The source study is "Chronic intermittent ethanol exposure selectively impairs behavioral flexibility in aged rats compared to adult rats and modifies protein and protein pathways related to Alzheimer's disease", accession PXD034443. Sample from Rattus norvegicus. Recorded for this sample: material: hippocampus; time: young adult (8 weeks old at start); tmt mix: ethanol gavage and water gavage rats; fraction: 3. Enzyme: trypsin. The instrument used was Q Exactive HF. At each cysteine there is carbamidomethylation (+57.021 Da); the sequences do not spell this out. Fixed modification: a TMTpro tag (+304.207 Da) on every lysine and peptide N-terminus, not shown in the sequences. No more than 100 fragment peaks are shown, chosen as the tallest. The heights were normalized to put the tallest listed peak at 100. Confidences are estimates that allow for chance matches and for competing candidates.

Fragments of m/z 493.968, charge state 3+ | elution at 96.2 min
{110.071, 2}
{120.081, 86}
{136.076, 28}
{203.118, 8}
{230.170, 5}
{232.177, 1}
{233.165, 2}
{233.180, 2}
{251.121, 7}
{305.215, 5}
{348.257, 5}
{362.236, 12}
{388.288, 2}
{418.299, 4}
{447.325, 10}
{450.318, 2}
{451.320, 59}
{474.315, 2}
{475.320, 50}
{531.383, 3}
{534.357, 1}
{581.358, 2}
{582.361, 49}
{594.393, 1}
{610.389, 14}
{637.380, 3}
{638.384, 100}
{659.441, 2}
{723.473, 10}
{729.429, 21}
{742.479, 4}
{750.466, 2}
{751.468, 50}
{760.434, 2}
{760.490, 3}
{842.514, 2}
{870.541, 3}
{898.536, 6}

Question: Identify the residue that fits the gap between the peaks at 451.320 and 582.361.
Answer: The observed gap, 131.041, agrees with the residue mass of methionine (M), 131.040.

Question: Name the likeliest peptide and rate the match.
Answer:
  GIYLFMK 99%

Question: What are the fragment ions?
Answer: immonium F = 120.081; immonium Y = 136.076; tag ion = 305.215; b1 = 362.236; a2 = 447.325; y1 = 451.320; b2 = 475.320; y2 = 582.361; a3 = 610.389; b3 = 638.384; a4 = 723.473; y3 = 729.429; b4 = 751.468; y4 = 842.514; a5 = 870.541; b5 = 898.536

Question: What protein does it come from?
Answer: MICOS complex subunit (Apool, A6IV95), residues 81 to 87 (other genes whose proteins hold it: 1).

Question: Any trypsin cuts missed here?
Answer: It has none.